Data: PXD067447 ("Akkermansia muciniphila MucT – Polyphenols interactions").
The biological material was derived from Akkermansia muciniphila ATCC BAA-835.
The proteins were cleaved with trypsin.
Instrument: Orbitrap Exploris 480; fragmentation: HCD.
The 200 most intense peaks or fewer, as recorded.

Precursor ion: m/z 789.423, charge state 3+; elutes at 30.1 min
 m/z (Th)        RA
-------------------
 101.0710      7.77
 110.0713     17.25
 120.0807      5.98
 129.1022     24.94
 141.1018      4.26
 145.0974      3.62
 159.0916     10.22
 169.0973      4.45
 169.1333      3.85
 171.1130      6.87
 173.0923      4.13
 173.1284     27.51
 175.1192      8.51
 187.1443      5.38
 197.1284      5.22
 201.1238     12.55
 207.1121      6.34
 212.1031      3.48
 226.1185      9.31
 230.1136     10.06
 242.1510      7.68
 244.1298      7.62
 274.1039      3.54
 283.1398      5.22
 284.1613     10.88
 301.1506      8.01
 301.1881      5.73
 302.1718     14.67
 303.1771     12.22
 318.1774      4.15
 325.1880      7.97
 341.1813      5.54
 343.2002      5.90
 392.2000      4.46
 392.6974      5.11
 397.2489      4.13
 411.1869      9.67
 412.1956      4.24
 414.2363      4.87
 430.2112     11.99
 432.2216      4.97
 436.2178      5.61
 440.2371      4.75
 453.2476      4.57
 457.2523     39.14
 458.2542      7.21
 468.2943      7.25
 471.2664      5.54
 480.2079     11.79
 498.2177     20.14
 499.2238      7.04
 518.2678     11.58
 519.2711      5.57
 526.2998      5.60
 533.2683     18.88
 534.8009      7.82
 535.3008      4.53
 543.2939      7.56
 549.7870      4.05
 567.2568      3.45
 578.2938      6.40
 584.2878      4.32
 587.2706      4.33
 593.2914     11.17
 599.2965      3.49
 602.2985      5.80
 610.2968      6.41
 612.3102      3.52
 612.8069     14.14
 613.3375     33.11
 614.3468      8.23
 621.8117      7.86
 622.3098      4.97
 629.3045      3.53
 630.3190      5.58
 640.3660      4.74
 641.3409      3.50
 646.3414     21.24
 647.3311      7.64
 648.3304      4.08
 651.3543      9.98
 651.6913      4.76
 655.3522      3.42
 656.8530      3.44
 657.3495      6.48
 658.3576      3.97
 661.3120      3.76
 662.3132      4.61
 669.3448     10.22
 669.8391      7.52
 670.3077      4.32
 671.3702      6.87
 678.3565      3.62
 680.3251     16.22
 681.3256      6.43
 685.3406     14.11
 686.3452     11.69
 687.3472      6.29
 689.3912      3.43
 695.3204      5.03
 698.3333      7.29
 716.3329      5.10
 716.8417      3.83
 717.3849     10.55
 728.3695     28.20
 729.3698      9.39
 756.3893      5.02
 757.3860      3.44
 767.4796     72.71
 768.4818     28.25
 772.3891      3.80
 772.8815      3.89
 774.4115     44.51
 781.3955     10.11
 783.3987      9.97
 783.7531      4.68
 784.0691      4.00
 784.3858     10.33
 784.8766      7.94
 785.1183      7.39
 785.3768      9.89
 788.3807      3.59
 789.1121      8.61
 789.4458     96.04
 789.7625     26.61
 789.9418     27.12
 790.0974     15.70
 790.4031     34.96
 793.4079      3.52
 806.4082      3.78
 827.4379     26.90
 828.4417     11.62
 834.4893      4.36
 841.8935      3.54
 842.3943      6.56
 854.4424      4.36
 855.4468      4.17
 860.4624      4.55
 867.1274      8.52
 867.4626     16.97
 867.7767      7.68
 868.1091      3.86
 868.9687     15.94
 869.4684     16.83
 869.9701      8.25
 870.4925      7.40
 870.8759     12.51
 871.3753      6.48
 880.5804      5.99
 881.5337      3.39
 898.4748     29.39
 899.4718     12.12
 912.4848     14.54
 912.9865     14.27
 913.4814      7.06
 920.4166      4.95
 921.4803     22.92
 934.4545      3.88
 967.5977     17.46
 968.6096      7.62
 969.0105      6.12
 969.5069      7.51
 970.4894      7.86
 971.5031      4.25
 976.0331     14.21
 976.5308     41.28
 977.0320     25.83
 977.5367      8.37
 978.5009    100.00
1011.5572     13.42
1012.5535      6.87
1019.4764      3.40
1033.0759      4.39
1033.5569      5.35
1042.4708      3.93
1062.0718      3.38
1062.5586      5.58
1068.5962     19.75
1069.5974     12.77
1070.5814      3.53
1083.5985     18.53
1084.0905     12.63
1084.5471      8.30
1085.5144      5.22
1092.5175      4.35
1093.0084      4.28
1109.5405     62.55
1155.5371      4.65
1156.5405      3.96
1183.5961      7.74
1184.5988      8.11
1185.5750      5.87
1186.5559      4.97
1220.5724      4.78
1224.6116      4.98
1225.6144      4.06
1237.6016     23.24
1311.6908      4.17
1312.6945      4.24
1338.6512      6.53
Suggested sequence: TAQLKEPVCQGSLLAVDGVPGAGR - 0.99
Modified residues: none; Theoretical neutral mass: 2365.2424 Da; Intensity explained: 16%; Protein's organism: Akkermansia muciniphila; Measured neutral mass: 2365.247 Da
Fragment assignments:
mz,ion
101.07,Imm-Q
145.10,a2
173.09,b2
175.12,y1
283.14,b3-H2O
301.15,b3
414.24,b4
457.25,y5
458.25,y5 M+1
549.79,b10^2
578.29,b11^2
612.81,b12-H2O^2
613.34,y7
621.81,b12^2
622.31,b12^2 M+1
669.34,b13-H2O^2
671.37,b6
678.36,b13^2
728.37,y8
729.37,y8 M+1
783.75,p-NH3^3
827.44,y9
828.44,y9 M+1
898.47,y10
899.47,y10 M+1
1011.56,y11
1012.55,y11 M+1
1033.56,y21^2
1224.61,b12-H2O
1225.61,b12-H2O M+1
Apparently also in the isolation window: LGATQMGFGAITEQR, charge 2, m/z 790.40; its peaks: b2 171.11, b3 242.15, y2 303.18, b4 343.20, y3 432.22, y4 533.27, b6 602.30, y6 717.38, y7 774.41, y8 921.48, y9 978.50, y10 1109.54, y11 1237.60, y12 1338.65